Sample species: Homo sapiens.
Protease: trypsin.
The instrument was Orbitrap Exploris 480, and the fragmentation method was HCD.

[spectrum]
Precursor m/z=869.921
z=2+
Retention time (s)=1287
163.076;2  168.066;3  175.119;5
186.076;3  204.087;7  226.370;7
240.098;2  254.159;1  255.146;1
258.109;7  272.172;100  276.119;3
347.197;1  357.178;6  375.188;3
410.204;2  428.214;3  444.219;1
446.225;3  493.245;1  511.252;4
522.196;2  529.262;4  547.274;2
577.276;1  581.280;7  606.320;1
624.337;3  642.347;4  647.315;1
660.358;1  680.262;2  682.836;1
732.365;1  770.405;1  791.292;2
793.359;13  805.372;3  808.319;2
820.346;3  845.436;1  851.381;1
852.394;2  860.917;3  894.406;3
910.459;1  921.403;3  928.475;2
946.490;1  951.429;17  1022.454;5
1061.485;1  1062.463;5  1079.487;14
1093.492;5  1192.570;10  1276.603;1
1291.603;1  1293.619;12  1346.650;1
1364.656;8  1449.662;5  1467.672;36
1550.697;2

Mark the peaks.
- y2+, 272.172
- b15+, 1467.672
- y9+, 951.429
- y10+, 1079.487
- y7+, 793.359
- y12+, 1293.619
- y11+, 1192.570
- y13+, 1364.656
- b3-H2O+, 258.109
- y5+, 581.280
- b4-H2O+, 357.178
- b15-H2O+, 1449.662
- y1+, 175.119
- y10-NH3+, 1062.463
- b7-H2O+, 642.347
- b6-H2O+, 529.262
- y8+, 894.406
- prec-H2O++, 860.917
- b3+, 276.119
- b4+, 375.188
- b5-H2O+, 428.214
- b5+, 446.225
- b6+, 547.274
- int(PDHGD), 522.196
- b10-H2O+, 928.475
- y2-NH3+, 255.146
- y10-H2O+, 1061.485
- b8-H2O+, 770.405
- y13++, 682.836
- b7+, 660.358
- b10+, 946.490
- y13-H2O+, 1346.650
- y12-NH3+, 1276.603
- y14++, 732.365
- y4+, 444.219
- y12++, 647.315
- b9+, 845.436
- y2-H2O+, 254.159

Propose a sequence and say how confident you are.
SSTVATLQGTPDHGDPR
Confidence: almost certain

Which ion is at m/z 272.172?
At m/z 272.172: y2+, corresponding to the last 2 residues (PR), charge 1+.

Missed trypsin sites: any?
No missed cleavages.

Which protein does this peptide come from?
Mitotic interactor and substrate of PLK1 (MISP, Q8IVT2), residues 155 to 171.